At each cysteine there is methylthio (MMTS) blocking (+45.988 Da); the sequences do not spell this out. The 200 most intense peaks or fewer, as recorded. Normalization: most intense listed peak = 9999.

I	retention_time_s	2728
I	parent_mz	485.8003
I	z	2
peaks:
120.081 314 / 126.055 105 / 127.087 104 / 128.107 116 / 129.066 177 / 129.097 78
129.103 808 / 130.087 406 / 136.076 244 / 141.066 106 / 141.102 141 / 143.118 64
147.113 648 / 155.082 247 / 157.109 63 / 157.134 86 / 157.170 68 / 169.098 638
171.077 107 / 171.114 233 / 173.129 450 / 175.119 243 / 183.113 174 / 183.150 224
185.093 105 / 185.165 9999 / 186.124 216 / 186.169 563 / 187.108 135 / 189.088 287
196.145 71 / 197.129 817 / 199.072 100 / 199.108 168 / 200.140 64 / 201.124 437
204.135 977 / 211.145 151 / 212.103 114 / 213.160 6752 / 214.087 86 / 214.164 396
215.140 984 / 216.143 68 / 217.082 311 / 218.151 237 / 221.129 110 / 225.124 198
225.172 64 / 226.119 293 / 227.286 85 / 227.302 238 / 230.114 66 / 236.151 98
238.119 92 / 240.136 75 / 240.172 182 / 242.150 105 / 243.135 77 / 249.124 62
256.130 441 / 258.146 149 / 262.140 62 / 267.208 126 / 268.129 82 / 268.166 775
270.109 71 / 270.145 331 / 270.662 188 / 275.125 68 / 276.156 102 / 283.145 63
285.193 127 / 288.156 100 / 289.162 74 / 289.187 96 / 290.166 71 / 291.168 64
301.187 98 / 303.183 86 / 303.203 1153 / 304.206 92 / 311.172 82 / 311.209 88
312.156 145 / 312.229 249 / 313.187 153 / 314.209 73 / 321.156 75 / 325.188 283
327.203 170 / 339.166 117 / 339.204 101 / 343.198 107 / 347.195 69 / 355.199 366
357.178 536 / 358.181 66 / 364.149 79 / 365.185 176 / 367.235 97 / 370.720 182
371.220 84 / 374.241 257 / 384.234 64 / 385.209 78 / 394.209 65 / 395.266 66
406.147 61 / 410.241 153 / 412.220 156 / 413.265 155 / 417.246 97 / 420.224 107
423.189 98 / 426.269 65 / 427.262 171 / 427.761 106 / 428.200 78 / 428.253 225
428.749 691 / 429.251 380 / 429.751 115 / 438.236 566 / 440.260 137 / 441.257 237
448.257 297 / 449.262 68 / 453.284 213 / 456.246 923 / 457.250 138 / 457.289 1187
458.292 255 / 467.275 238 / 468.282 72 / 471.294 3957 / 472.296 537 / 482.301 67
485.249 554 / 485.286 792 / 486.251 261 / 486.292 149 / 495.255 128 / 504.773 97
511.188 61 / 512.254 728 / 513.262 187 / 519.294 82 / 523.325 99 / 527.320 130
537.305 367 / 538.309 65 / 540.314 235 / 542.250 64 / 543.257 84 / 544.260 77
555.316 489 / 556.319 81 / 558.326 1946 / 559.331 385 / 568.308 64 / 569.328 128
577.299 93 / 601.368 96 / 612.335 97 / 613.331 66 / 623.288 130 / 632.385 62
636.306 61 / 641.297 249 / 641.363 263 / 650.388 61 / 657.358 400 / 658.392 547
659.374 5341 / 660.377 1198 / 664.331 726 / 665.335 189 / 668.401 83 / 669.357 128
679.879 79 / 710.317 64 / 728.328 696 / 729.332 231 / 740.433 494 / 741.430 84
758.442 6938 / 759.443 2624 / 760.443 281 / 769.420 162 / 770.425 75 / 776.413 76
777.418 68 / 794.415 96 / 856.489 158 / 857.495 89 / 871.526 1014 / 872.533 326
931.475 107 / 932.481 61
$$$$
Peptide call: VLVTSPAVGK (prob. 99%)
Formula: C44H79N11O13 | Error: +0.2 ppm | Bond coverage: 9 of 9 | Specificity: one end was not made by the enzyme | Residues whose order the peaks leave open: none
Peak annotations: y1-H2O (129.10); y1-NH3 (130.09); internal PA-CO (141.10); internal AV-CO (143.12); y1 (147.11); internal PA (169.10); internal TS-H2O (171.08); internal AV (171.11); internal VT-CO (173.13); internal VT-H2O (183.11); internal SP (185.09); a2 (185.17); y2-H2O (186.12); a2 isotope (186.17); y2-NH3 (187.11); internal TS (189.09); internal VT (201.12); y2 (204.14); b2 (213.16); b2 isotope (214.16); y5++ (236.15); internal SPA-H2O (238.12); internal SPA (256.13); internal PAV (268.17); internal VTS-H2O (270.15); y6-H2O++ (270.66); y3-H2O (285.19); internal VTS (288.16); y3 (303.20); y3 isotope (304.21); b3 (312.23); internal LVT (314.21); internal PAVG (325.19); internal SPAV (355.20); internal TSPA (357.18); internal TSPA isotope (358.18); y8-H2O++ (370.72); y8-H2O++ isotope (371.22); y4 (374.24); internal VTSP (385.21); b4-H2O (395.27); y9-H2O++ (427.26); y9-H2O++ isotope (427.76); y5 (471.29); y5 isotope (472.30); b5-H2O (482.30); y6-H2O (540.31); y6 (558.33); y6 isotope (559.33); y7-H2O (641.36); b7-H2O (650.39); y7 (659.37); y7 isotope (660.38); b7 (668.40); y8-H2O (740.43); y8-H2O isotope (741.43); y8 (758.44); y8 isotope (759.44); y8 2nd isotope (760.44); y9 (871.53); y9 isotope (872.53)

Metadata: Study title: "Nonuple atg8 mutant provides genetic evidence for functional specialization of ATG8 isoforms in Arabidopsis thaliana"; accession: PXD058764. Sample source (organism): Arabidopsis thaliana. Sample details: strain: Col-0; material: seedlings, 7-day-old; extract: streptavidin pull-down of biotinylated proteins, on-bead trypsin digest. Proteins were digested with trypsin. Mass spectrometer: Orbitrap Exploris 480. Fragmentation method: HCD.